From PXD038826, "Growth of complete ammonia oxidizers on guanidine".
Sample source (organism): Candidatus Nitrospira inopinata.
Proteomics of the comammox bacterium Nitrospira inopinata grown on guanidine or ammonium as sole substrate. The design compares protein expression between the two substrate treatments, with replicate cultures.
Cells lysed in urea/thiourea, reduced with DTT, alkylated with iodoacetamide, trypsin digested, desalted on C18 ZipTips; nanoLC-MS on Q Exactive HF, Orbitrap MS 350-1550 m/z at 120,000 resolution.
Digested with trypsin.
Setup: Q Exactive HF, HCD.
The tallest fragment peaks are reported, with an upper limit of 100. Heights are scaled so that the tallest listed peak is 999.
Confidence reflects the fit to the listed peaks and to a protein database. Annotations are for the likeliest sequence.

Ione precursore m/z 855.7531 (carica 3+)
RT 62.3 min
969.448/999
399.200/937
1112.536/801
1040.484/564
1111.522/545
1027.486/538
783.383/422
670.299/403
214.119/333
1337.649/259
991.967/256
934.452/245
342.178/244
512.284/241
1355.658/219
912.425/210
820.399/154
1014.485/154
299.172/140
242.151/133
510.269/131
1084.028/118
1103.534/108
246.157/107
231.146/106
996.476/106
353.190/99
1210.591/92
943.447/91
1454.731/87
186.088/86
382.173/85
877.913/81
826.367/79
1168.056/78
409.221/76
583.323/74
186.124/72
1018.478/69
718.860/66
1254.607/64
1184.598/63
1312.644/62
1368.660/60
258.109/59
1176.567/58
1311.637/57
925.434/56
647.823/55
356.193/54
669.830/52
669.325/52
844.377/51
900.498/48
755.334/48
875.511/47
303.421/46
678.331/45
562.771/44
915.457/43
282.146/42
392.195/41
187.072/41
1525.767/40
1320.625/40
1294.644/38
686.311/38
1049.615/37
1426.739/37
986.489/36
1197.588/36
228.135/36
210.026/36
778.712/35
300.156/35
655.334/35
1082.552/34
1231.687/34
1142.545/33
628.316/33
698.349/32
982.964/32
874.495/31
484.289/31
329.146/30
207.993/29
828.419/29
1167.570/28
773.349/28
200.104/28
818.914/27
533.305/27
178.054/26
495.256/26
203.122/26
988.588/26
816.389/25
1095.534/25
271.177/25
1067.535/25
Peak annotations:
m/z 186.088: internal QG
m/z 186.124: a2
m/z 187.072: internal AD
m/z 200.104: internal AAG
m/z 214.119: b2
m/z 242.151: internal LQ
m/z 246.157: y2
m/z 258.109: internal AGE
m/z 299.172: internal LQG
m/z 300.156: internal LAD
m/z 329.146: internal AAGE
m/z 342.178: b3
m/z 382.173: b4-NH3
m/z 392.195: y6 2+
m/z 399.200: b4
m/z 409.221: y3
m/z 484.289: a5
m/z 495.256: b5-NH3
m/z 510.269: y4
m/z 512.284: b5
m/z 583.323: b6
m/z 669.325: b13-H2O 2+
m/z 669.830: b13-H2O 2+ isotope
m/z 670.299: y5
m/z 678.331: b13 2+
m/z 698.349: b7
m/z 718.860: b14-H2O 2+
m/z 783.383: y6
m/z 820.399: y15 2+
m/z 877.913: y16 2+
m/z 912.425: y7
m/z 934.452: y17 2+
m/z 969.448: y8
m/z 982.964: y18-H2O 2+
m/z 991.967: y18 2+
m/z 1018.478: y19-H2O 2+
m/z 1027.486: y19 2+
m/z 1040.484: y9
m/z 1082.552: b10
m/z 1084.028: y20 2+
m/z 1103.534: y21-H2O 2+
m/z 1111.522: y10
m/z 1112.536: y21 2+
m/z 1167.570: y22-H2O 2+
m/z 1168.056: y22-NH3 2+
m/z 1176.567: y22 2+
m/z 1197.588: b11
m/z 1210.591: y11
m/z 1254.607: b12
m/z 1311.637: y12
m/z 1312.644: y12 isotope
m/z 1337.649: b13-H2O
m/z 1355.658: b13
m/z 1368.660: y13
m/z 1426.739: a14
m/z 1454.731: b14
m/z 1525.767: b15
Plausible peptides:
#1 (carb)-GLQGLADIDRDGTVAAGELC(cam)TYAR | high
Precursor error: +3.3 ppm | Intensity explained: 83% | Bonds covered: 21 of 23 | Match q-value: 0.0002 | Protein match: Caspase family p20 domain-containing protein (NITINOP_1601, A0A0S4KTG4) | Residues: 530-553